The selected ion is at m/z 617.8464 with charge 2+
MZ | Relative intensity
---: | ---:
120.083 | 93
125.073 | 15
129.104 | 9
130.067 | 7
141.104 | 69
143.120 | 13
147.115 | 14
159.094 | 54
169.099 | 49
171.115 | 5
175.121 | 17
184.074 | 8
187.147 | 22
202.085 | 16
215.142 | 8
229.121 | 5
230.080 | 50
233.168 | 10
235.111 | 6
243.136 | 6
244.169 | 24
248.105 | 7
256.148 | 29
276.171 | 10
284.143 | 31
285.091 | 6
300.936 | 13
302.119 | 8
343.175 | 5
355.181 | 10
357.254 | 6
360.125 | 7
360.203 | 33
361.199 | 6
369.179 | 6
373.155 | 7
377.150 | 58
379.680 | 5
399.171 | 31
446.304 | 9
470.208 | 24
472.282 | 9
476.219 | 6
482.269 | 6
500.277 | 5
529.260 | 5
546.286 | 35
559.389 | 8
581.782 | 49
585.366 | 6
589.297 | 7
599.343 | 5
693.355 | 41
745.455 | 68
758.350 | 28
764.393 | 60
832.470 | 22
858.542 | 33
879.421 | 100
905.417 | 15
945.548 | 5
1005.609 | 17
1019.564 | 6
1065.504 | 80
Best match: NDFIGELSLVK
Assignment confidence: 99%
PTMs: none; Molecular formula: C56H91N13O18; Monoisotopic mass: 1233.6605 Da; Error: +14.4 ppm; Share of listed intensity explained: 27%; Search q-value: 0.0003; Taxon: Carnobacterium maltaromaticum; Neutral mass: 1233.678 Da; Stretches of unproven order: N1-D2, G5-E6, S8-V10
Matched peaks:
- 120.08: immonium F
- 129.10: y1-H2O
- 147.12: y1
- 202.09: a2
- 230.08: b2
- 360.13: b3-NH3
- 377.15: b3
- 446.30: y4
- 559.39: y5
- 745.46: y7
- 858.54: y8
- 1005.61: y9

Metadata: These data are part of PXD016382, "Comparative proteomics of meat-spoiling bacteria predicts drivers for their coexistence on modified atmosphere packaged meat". Experimental condition: material: bacterial cells; medium: meat simulation medium; time: exponential growth phase. Cleaved with trypsin. The peptide ions were fragmented by HCD; the mass spectrometer was Q Exactive HF-X.